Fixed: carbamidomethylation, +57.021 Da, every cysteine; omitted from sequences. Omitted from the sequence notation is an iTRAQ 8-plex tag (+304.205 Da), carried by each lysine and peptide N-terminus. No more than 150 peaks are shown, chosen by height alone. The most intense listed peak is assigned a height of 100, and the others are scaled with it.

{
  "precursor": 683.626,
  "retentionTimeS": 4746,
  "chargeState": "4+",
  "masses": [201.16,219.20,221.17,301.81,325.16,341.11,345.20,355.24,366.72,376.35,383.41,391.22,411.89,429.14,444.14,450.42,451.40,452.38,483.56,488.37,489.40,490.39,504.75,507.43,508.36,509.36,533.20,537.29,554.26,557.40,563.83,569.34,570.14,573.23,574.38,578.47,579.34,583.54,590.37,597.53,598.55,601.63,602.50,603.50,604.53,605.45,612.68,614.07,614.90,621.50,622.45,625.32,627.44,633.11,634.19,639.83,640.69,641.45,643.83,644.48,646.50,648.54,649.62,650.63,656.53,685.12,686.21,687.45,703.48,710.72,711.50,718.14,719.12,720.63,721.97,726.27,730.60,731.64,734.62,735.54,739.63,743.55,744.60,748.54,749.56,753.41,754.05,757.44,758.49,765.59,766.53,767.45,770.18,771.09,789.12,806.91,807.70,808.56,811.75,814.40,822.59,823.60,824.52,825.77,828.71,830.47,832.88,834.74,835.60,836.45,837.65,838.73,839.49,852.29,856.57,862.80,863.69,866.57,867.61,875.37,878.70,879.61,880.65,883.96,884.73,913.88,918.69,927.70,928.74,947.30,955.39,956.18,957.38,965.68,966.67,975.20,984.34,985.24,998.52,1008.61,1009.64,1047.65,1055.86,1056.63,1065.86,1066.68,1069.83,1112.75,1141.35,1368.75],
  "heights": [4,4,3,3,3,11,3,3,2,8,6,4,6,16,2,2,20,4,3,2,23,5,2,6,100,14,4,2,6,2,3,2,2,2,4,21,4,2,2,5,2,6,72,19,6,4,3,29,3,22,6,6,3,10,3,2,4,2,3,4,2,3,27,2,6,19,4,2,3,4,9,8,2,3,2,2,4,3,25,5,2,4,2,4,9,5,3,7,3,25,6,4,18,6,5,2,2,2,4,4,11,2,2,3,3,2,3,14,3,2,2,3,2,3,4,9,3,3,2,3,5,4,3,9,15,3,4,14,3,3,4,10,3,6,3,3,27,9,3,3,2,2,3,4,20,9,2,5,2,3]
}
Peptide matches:
  ALIYGGEM(ox)AAAVAEVSEQLGK (prob. 99%)
Modified residues: oxidation on M8 | Molecular formula: C106[13C]14H199N29[15N]2O38S | Calculated monoisotopic mass: 2730.4723 Da | Share of listed intensity explained: 54% | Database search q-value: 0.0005 | Precursor neutral mass: 2730.475 Da | Order taken from the database: G6-E7
Annotation: b1 (376.35) | y1 (451.40) | y1 M+1 (452.38) | b2 (489.40) | y2 (508.36) | y2 M+1 (509.36) | b8^2 (578.47) | b3 (602.50) | b9^2 (614.07) | y3 (621.50) | y3 M+1 (622.45) | y9^2 (633.11) | b10^2 (649.62) | b12^2 (734.62) | y4 (749.56) | b4 (765.59) | b4 M+1 (766.53) | b13^2 (770.18) | b5 (822.59) | b5 M+1 (823.60) | b14^2 (834.74) | y14^2 (862.80) | b15^2 (883.96) | b16^2 (927.70) | y6 (965.68) | y6 M+1 (966.67) | y17^2 (984.34) | b7 (1008.61) | b7 M+1 (1009.64) | y18^2 (1065.86) | b11 (1368.75)

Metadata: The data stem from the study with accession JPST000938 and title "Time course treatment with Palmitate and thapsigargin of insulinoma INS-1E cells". organism=Rattus rattus. The sample: material: INS-1E insulinoma cells; strain: INS-1E. Digestion of the proteins employed trypsin. The instrument was LTQ Orbitrap Velos, and the fragmentation method was CID. Fragments were measured at unit resolution, so match them within 0.5 m/z.